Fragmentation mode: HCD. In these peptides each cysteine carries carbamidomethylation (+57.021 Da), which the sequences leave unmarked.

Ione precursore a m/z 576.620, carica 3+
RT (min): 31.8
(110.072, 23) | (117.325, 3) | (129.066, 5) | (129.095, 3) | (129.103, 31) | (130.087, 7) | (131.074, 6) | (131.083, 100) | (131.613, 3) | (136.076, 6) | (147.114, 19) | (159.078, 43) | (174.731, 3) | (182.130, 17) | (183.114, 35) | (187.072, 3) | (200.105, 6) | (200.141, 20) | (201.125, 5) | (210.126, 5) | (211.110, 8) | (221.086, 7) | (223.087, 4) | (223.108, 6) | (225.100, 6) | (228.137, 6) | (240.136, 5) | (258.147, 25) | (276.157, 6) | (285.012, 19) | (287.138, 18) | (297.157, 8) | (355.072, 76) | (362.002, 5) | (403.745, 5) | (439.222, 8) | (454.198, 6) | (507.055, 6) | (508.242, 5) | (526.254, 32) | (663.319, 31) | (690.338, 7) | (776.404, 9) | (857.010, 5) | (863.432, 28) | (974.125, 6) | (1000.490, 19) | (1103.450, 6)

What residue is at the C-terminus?
It is lysine (K).

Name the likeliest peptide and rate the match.
  SAQVEGGVHSLHSYEK (confidence 0.99)

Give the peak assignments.
110.072 is imm. H, 129.103 is y1-H2O, 130.087 is y1-NH3, 131.083 is a2, 136.076 is imm. Y, 147.114 is y1, 159.078 is b2, 183.114 is internal SL-H2O, 187.072 is internal EG, 200.105 is internal AQ, 200.141 is internal QV-CO, 201.125 is internal SL, 211.110 is y3-H2O^2+, 225.100 is internal HS, 228.137 is internal QV, 258.147 is y2-H2O, 276.157 is y2, 287.138 is b3, 439.222 is y3, 508.242 is y4-H2O, 526.254 is y4, 663.319 is y5, 776.404 is y6, 863.432 is y7, 1000.490 is y8

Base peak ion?
Peak m/z 131.083 -> a2: the first 2 residues (SA), charge 1+, minus CO.

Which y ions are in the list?
y1, y2, y3, y4, y5, y6, y7 and y8.